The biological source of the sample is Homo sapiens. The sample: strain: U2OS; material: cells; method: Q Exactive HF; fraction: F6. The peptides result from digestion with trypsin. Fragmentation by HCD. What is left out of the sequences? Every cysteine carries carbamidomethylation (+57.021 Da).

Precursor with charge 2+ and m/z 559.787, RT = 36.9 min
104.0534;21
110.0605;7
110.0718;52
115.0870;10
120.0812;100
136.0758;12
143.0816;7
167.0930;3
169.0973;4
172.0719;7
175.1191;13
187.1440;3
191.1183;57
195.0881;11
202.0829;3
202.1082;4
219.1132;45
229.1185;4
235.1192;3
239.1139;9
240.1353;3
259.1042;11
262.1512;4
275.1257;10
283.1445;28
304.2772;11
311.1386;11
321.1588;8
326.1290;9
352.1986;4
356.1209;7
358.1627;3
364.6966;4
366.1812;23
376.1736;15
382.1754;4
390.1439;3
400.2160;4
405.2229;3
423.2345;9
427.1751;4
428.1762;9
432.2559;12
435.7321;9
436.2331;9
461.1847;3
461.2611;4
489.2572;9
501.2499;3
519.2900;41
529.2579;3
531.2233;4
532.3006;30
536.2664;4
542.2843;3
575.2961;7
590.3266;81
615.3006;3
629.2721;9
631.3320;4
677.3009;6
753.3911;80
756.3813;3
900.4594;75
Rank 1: AFFYASGLSR 99%
Matched intensity: 61%
Measured neutral mass: 1117.559 Da
Peak identities: 120.0812 immonium F, 136.0758 immonium Y, 175.1191 y(1)+, 191.1183 a(2)+, 219.1132 b(2)+, 262.1512 y(2)+, 283.1445 internal FY-CO, 311.1386 internal FY, 366.1812 b(3)+, 382.1754 internal FYA, 432.2559 y(4)+, 519.2900 y(5)+, 590.3266 y(6)+, 753.3911 y(7)+, 900.4594 y(8)+